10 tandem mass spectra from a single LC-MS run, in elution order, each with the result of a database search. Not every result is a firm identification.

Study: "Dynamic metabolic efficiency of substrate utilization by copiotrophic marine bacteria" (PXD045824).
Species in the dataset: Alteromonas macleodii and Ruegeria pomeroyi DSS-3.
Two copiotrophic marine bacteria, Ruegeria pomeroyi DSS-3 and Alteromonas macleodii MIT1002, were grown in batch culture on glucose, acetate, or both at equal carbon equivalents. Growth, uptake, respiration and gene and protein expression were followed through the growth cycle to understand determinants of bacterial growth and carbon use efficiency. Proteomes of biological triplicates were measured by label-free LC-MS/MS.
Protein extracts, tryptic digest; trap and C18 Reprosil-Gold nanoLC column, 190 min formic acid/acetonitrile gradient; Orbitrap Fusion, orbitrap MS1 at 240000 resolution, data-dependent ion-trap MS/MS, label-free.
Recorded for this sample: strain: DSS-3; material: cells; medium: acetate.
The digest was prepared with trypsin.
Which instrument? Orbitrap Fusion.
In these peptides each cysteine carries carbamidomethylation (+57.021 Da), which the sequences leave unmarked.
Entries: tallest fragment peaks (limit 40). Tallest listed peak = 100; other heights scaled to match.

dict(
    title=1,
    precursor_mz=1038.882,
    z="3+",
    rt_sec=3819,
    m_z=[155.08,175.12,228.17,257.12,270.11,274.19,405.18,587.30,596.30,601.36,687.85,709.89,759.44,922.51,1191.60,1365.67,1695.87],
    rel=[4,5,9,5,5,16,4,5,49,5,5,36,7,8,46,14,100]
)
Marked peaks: nothing assigned
Potential peptides: none found

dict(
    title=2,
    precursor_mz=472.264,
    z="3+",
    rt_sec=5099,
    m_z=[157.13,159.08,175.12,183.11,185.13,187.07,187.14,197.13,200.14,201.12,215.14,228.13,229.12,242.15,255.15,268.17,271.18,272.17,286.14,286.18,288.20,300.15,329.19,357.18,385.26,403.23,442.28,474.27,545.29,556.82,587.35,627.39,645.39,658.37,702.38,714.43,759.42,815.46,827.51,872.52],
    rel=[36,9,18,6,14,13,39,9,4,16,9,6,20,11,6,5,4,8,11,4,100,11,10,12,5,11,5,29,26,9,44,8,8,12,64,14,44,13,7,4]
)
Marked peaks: nothing assigned
Potential peptides: no peptide assigned
Several fragments fit a peptide of similar m/z: GALDLADIR, charge 2, m/z 472.26; its peaks: y1 175.12, b3 242.15, y2 288.20, b4 357.18, y3 403.23, y4 474.27, y5 587.35, y6 702.38, y7 815.46

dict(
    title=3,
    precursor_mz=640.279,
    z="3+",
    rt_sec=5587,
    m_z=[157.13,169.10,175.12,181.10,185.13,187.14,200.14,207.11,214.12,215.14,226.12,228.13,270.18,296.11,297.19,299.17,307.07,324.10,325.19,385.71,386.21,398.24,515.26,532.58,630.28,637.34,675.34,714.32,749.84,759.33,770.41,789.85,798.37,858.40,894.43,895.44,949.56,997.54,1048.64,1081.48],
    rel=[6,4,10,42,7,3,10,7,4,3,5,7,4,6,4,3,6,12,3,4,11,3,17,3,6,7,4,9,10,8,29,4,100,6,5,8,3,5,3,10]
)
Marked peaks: nothing assigned
Potential peptides: unassigned

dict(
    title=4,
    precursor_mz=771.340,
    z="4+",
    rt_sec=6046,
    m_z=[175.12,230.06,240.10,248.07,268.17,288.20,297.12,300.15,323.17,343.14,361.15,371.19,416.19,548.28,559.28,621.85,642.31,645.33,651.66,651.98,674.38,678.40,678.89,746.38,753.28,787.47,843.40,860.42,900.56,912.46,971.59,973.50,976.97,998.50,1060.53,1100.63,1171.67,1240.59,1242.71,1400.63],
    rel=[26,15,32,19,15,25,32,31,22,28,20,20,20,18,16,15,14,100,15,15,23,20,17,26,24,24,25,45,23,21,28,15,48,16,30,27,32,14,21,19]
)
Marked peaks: nothing assigned
Potential peptides: no reliable match

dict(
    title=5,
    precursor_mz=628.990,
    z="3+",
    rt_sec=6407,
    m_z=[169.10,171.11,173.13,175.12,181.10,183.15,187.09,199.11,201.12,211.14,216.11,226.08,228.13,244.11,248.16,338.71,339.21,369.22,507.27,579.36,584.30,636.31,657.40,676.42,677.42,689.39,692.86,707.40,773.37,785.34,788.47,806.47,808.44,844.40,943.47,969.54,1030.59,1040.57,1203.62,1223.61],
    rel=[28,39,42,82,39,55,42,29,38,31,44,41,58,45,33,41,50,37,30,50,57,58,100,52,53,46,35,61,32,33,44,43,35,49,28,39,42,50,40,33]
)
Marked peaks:
707.40: y6
806.47: y7
969.54: y8
1040.57: y9
1203.62: y10
689.39: y6-H2O
788.47: y7-H2O
226.08: b2-NH3
Potential peptides: {"NQGDGPIYAYVGDKLFK": "90%"}
Formula: C87H129N21O26
Calculated monoisotopic mass: 1883.9418 Da
Share of listed intensity explained: 20%
Species: Ruegeria pomeroyi

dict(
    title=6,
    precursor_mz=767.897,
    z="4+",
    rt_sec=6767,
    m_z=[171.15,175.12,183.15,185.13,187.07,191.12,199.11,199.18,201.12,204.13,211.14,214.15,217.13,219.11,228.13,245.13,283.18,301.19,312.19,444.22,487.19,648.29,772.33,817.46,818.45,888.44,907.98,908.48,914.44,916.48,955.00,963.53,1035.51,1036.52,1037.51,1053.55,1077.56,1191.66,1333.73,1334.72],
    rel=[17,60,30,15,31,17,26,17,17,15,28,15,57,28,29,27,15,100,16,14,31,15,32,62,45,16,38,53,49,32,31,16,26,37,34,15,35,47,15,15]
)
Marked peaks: nothing assigned
Potential peptides: not identified

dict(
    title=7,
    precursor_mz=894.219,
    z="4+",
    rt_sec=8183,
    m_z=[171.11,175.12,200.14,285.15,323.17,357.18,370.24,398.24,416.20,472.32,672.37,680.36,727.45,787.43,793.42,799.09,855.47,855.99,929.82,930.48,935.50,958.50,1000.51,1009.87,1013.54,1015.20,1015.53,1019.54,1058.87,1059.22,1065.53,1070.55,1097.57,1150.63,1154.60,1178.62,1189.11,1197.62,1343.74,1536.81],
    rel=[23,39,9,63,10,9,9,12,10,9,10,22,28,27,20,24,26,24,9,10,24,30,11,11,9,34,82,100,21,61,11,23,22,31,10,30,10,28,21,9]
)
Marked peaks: nothing assigned
Potential peptides: no reliable match

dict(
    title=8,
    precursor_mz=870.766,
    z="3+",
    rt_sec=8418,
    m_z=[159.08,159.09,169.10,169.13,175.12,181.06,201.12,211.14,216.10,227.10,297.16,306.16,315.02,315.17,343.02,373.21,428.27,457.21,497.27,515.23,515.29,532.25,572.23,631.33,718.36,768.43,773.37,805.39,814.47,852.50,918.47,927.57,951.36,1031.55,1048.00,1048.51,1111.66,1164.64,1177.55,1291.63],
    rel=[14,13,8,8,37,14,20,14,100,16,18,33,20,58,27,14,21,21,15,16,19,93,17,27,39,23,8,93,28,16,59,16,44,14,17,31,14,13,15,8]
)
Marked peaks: nothing assigned
Potential peptides: unknown
Several fragments fit a peptide of similar m/z: SQVLSPPFDDYTDLLLSSVPEMR, charge 3, m/z 870.43; its peaks: y1 175.12, b2 216.10, y2 306.16, b3 315.17, y4 532.25, y5 631.33, y6 718.36, y7 805.39, y8 918.47, y9 1031.55

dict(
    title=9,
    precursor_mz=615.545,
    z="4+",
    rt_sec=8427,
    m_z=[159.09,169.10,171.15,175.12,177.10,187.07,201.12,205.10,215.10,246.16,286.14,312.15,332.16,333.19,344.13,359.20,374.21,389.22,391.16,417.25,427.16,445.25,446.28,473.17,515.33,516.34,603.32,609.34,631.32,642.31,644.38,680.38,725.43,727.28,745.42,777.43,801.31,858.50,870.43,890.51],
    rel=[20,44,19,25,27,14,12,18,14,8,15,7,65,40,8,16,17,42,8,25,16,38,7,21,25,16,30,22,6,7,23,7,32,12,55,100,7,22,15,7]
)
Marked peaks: nothing assigned
Potential peptides: unassigned
Several fragments fit a peptide of similar m/z: VDAEAGVLDILTEGVLAR, charge 3, m/z 614.34; its peaks: y1 175.12, b2 215.10, y2 246.16, b3 286.14, y5 515.33, b7 642.31, y6 644.38, y7 745.42, y8 858.50

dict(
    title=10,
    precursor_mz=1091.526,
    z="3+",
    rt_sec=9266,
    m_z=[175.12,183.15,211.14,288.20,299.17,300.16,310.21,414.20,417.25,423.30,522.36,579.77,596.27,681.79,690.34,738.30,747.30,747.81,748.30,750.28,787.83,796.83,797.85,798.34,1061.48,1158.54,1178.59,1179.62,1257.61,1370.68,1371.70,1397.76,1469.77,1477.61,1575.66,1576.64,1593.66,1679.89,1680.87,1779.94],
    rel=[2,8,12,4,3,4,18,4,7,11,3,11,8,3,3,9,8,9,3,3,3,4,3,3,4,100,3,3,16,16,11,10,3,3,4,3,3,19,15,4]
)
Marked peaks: nothing assigned
Potential peptides: unidentified